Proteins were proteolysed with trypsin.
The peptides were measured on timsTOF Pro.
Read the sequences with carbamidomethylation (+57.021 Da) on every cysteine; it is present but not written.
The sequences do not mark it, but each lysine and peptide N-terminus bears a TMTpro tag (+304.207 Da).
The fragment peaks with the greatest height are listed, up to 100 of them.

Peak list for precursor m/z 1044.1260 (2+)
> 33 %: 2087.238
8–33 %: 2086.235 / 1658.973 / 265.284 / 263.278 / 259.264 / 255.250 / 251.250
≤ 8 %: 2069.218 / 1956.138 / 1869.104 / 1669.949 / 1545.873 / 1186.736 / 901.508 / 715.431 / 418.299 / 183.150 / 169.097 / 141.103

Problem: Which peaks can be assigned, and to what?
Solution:
1186.736 y8
1669.949 y12
418.299 b1
715.431 b4
901.508 b5
1545.873 b8
1658.973 b9
1869.104 b11
1956.138 b12
2087.238 p

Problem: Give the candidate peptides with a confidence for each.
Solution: LPAEWPDKLPLSL (99%)